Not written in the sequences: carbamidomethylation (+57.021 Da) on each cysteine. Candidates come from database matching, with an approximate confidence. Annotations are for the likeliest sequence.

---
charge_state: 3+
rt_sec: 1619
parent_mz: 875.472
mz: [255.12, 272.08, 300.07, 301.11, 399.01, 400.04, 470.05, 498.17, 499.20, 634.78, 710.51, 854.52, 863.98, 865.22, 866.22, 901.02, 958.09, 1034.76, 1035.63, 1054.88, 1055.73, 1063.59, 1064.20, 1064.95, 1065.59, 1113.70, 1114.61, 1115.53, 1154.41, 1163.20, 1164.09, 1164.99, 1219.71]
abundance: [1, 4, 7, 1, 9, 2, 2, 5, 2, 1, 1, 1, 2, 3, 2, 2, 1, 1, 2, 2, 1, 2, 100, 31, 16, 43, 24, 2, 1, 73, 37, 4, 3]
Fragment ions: 272.08 = a2, 300.07 = b2, 399.01 = b3, 400.04 = b3 iso1, 498.17 = b4, 499.20 = b4 iso1, 865.22 = y15(2+), 1064.20 = y19(2+), 1065.59 = b19(2+), 1113.70 = y20(2+), 1163.20 = y21(2+), 1219.71 = y22(2+)
Putative IDs:
* WLVVPDDAGLQEPDKQILLFEAK 90%
PTMs: none
Calculated monoisotopic mass: 2623.3898 Da
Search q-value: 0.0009
Neutral mass: 2623.394 Da
Residues whose order the peaks leave open: P5-A8, G9-L19, F20-K23

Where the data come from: Proteolysis: trypsin. Instrument: LTQ Orbitrap. Low-resolution MS/MS; allow 0.5 m/z on fragment masses.